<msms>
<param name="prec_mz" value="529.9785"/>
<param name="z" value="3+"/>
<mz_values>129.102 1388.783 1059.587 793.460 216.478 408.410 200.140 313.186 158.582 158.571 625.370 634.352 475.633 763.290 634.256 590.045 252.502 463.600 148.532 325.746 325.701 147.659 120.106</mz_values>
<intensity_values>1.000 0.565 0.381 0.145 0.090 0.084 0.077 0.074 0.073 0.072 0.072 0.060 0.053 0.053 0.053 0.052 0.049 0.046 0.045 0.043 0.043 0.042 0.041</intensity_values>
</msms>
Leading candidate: AKPVEKAAPAPAAAAPK
Estimated confidence: 60%
Runners-up: none
Assigned peaks: 129.102 = y1-H2O, 200.140 = b2, 313.186 = y7^2+, 463.600 = y15^3+, 625.370 = y7, 793.460 = y9, 1388.783 = y15

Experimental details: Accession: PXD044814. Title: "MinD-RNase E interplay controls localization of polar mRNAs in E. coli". Origin (species): Escherichia coli. Minicells purified and lysed; anti-GFP pull-down of MS2-GFP-bound mRNA-protein complexes; on-bead trypsin digestion, C18 stage tips; nano-UPLC (Easy-nLC1000) 240-min gradient on Q Exactive Plus, HCD; MaxQuant/Perseus analysis. Experimental condition: strain: chi1488 (minicell-producing); material: minicells (cell poles); extract: anti-GFP pull-down of MS2-GFP-bound RNA, on-bead tryptic digest. Proteins were proteolysed with trypsin. The instrument used was Q Exactive Plus. Fragment peaks have been charge-reduced to 1+ wherever their charge could be determined.